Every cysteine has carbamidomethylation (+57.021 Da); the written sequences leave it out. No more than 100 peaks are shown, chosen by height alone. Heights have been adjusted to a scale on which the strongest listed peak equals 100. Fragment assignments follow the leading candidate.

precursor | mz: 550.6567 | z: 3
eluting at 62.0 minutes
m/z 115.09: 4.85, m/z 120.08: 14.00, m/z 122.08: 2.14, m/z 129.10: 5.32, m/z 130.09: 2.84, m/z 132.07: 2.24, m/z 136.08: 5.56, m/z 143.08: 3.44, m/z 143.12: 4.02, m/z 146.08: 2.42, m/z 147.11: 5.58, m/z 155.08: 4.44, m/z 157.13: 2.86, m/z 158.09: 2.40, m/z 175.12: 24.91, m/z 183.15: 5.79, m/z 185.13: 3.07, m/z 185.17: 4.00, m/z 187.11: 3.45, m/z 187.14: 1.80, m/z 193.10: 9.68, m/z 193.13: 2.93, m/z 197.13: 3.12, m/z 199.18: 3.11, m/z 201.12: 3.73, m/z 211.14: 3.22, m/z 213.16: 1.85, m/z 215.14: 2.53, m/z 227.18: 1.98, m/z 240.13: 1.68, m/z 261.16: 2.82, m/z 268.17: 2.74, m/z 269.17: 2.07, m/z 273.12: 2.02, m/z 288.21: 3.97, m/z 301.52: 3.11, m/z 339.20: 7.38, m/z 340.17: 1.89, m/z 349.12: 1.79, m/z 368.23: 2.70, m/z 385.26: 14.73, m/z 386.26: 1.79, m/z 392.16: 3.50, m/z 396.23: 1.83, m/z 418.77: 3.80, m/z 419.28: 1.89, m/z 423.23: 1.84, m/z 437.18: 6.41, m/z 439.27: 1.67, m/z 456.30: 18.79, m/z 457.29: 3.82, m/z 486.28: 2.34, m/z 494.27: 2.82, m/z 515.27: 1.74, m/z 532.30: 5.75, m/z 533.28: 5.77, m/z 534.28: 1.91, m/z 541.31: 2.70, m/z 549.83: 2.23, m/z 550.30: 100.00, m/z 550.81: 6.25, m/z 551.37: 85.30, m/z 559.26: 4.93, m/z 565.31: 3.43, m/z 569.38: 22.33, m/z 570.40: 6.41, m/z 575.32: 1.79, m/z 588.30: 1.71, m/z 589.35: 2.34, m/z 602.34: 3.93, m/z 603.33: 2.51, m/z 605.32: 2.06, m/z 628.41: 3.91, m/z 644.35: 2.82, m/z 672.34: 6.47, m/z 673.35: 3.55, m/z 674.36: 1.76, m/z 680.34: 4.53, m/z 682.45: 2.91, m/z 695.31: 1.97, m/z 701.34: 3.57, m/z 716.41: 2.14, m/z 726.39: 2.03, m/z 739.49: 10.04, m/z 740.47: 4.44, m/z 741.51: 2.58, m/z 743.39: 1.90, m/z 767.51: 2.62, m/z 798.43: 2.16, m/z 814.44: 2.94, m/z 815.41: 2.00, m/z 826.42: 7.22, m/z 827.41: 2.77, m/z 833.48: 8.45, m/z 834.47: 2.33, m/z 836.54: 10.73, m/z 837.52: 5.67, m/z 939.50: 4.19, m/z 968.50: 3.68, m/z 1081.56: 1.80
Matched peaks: [(175.12, "y1"), (569.38, "y5"), (456.30, "y4"), (385.26, "y3"), (836.54, "y8"), (739.49, "y7"), (339.20, "internal PLQ"), (559.26, "internal PLQGM[Dioxidation]"), (115.09, "a2"), (288.21, "y2"), (418.77, "y8^2"), (968.50, "b10"), (701.34, "b7"), (143.08, "b2"), (193.13, "y3^2"), (682.45, "y6"), (268.17, "internal LPG"), (368.23, "y3-NH3"), (158.09, "y1-NH3"), (396.23, "internal PLQG"), (1081.56, "b11"), (349.12, "internal QGM[Dioxidation]"), (386.26, "y3 iso1"), (240.13, "b3"), (439.27, "y4-NH3")]
Call: AAPLQGM[Dioxidation]LPGLLAPLR
Estimated probability: 90%
Modifications: dioxidation on M7
Formula: C74H128N20O20S
Error: +9.0 ppm
Bonds covered: 11 of 15
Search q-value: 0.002
From protein: Collagen alpha-3(VI) chain (COL6A3, P12111)
Protein positions: 610-625
Precursor neutral mass: 1648.948 Da
Order not fixed by the main ion series: L4-M7

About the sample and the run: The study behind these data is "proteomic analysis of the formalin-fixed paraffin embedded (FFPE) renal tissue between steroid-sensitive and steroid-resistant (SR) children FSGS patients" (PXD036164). The specimen is from Homo sapiens. Sample details: material: kidney biopsy, formalin-fixed paraffin-embedded; clinical group: focal segmental glomerulosclerosis (children). Peptides were produced with trypsin as the protease. Instrument and fragmentation method: Q Exactive HF, HCD.